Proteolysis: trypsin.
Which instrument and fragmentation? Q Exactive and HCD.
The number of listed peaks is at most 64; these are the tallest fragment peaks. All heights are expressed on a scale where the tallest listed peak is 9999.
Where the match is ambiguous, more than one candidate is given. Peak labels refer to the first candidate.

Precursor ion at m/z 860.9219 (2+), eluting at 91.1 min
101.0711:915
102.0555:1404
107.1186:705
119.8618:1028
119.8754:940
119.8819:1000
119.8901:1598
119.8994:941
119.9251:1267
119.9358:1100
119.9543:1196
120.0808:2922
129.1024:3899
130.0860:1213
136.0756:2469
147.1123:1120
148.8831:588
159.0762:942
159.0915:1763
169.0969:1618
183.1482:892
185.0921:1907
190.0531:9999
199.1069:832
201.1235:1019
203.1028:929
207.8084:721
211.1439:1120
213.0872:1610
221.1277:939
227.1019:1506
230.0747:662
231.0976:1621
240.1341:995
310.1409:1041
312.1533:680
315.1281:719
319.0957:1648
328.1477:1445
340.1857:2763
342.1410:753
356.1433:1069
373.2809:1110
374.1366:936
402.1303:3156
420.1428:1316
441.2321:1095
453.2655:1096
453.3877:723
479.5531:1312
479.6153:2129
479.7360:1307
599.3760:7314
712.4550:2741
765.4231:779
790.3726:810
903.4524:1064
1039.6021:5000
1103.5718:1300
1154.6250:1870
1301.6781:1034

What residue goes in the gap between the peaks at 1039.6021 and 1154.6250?
The separation is 115.0229, consistent with aspartate (D) at residue mass 115.0269.

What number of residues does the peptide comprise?
The peptide is 14 residues long.

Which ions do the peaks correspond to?
147.1123 is y_1+ | 373.2809 is y_3+ | 599.3760 is y_5+ | 712.4550 is y_6+ | 1039.6021 is y_9+ | 1154.6250 is y_10+ | 190.0531 is b_1+ | 319.0957 is b_2+ | 420.1428 is b_3+ | 129.1024 is y_1-H2O+ | 130.0860 is y_1-NH3+ | 356.1433 is b_3-CH4SO+ | 402.1303 is b_3-H2O+ | 183.1482 is internal LP-CO | 185.0921 is internal DP-CO | 199.1069 is internal PT | 203.1028 is internal ET-CO | 211.1439 is internal LP | 213.0872 is internal DP | 227.1019 is internal PE | 231.0976 is internal ET | 310.1409 is internal PTE-H2O | 328.1477 is internal PTE | 340.1857 is internal ELP | 441.2321 is internal PTEL | 102.0555 is imm E | 120.0808 is imm F

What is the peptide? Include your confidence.
[Acetyl]-M[Oxidation]ETFDPTELPELLK 99%

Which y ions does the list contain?
y1, y3, y5, y6, y9 and y10.

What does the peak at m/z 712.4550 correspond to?
m/z 712.4550 = y_6+; the last 6 residues (LPELLK), charge 1+.

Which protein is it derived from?
DNA primase small subunit (PRIM1, P49642), residues 1 to 14.